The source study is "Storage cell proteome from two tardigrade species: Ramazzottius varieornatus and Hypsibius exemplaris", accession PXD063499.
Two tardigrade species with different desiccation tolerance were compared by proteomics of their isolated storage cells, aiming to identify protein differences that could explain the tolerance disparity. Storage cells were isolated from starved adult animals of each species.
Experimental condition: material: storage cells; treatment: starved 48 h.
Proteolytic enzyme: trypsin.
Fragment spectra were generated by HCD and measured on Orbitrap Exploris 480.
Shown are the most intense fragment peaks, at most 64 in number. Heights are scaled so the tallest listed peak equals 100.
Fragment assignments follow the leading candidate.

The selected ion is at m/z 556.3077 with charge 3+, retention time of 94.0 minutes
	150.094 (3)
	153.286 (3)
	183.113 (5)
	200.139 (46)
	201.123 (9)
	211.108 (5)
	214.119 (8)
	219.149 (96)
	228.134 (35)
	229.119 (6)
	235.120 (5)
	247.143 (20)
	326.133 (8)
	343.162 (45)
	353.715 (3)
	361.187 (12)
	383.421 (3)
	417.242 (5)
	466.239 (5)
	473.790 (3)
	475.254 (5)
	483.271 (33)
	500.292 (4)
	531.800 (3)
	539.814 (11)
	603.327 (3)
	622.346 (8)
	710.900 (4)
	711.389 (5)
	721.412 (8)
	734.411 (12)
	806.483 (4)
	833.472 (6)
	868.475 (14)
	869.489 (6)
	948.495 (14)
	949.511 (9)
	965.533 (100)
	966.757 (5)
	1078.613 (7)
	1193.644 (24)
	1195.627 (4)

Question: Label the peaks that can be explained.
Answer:
466.239 → y4
622.346 → y5 +R
721.412 → y6 +V
868.475 → y7 +F
965.533 → y8 +P
483.271 → y8 2+
1078.613 → y9 +L
539.814 → y9 2+
1193.644 → y10 +D
710.900 → y12 2+ +NI
247.143 → b2 +FV
361.187 → b3 +N
214.119 → y2-H2O
948.495 → y8-NH3
219.149 → a2
200.139 → internal NI-CO
201.123 → internal ID-CO
228.134 → internal NI
229.119 → internal ID
235.120 → internal PH
343.162 → internal NID
734.411 → internal PFVRPH

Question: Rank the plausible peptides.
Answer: FVNIDLPFVRPHVN
Confidence in the match: confident, 99%

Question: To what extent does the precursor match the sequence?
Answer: Calculated m/z 556.3070 implies an error of +1.3 ppm.

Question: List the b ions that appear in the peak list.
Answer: b2 and b3.